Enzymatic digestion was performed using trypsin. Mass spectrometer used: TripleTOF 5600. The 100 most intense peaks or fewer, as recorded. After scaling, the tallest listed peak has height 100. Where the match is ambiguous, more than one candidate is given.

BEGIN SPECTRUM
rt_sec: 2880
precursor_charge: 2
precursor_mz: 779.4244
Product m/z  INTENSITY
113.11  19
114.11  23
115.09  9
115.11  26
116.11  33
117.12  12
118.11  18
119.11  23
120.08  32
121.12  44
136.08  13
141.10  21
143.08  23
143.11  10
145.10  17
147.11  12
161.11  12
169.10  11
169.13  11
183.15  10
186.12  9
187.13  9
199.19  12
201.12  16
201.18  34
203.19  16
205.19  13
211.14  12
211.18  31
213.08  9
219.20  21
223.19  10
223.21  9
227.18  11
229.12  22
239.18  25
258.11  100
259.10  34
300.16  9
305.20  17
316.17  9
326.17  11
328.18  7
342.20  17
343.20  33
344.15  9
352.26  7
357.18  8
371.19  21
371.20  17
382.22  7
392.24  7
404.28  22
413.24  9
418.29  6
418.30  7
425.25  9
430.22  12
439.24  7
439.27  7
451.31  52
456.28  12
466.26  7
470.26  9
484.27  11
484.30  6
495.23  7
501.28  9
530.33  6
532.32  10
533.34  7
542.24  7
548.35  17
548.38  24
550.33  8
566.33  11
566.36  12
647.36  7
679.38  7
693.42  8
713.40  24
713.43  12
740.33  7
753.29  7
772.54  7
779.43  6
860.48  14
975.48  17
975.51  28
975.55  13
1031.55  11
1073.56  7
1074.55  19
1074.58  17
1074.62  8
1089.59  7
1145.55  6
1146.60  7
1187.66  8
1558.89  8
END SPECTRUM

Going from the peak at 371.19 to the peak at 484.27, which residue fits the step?
Gap of 113.08 observed, consistent with residue mass 113.08 for leucine or isoleucine (L/I).

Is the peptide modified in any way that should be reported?
Yes. Modification entry: an iTRAQ 8-plex tag on K11.

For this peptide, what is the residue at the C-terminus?
Lysine, written K.

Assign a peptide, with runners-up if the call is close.
AADLLVDFFDK[+304.2054] (confidence 99%)

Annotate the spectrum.
113.11 = tag reporter, 114.11 = tag reporter, 115.11 = tag reporter, 116.11 = tag reporter, 117.12 = tag reporter, 118.11 = tag reporter, 119.11 = tag reporter, 121.12 = tag reporter, 143.08 = b2, 258.11 = b3, 300.16 = internal-ADL, 342.20 = internal-DLL, 343.20 = a4, 371.19 = b4, 451.31 = y1, 456.28 = a5, 466.26 = b5-H2O, 484.27 = b5, 566.33 = y2, 713.40 = y3, 860.48 = y4, 975.51 = y5, 1074.58 = y6, 1187.66 = y7